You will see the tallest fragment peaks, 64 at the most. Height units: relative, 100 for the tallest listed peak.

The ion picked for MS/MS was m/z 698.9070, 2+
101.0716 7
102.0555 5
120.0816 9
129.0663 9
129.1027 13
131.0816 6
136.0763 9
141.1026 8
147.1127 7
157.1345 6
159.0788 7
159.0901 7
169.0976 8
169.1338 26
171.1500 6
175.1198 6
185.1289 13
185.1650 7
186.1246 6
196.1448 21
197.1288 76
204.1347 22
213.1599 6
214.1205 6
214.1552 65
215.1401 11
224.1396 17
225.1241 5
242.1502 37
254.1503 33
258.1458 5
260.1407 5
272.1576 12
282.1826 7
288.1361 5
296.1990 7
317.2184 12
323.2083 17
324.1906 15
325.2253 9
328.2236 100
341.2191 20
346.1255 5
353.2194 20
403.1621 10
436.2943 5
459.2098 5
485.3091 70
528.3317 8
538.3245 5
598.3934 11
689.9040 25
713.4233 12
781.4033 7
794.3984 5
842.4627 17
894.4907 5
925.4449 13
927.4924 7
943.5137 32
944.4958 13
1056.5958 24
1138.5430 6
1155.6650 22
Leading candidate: QIVLTEDIPALGK (prob. 99%)
Cleavages seen: 10 of 12 | Protein: Large ribosomal subunit protein bL9c (AXG93_620s1260, A0A176VQT9) | Position in protein: 60-72 | Precursor neutral mass: 1395.799 Da
Peak assignments: 101.0716 a1; 102.0555 E immonium; 129.1027 y1-H2O; 141.1026 int. PA-CO; 147.1127 y1; 157.1345 int. AL-CO; 169.0976 int. PA; 185.1289 int. AL; 185.1650 int. IV-CO; 186.1246 y2-H2O; 197.1288 int. LT-H2O; 204.1347 y2; 213.1599 int. IV; 214.1552 a2; 215.1401 int. LT; 224.1396 b2-H2O; 225.1241 b2-NH3; 242.1502 b2; 282.1826 int. IPA; 317.2184 y3; 323.2083 b3-H2O; 324.1906 b3-NH3; 341.2191 b3; 346.1255 int. TED; 436.2943 b4-H2O; 459.2098 int. LTED; 485.3091 y5; 538.3245 b5-NH3; 598.3934 y6; 689.9040 parent-H2O 2+; 713.4233 y7; 781.4033 b7-H2O; 842.4627 y8; 894.4907 b8-H2O; 943.5137 y9; 1056.5958 y10; 1155.6650 y11

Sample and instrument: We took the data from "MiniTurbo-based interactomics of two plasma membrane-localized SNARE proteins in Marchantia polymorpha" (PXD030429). The biological source of the sample is Marchantia polymorpha. Digested with trypsin. Recorded with HCD fragmentation (instrument: Q Exactive).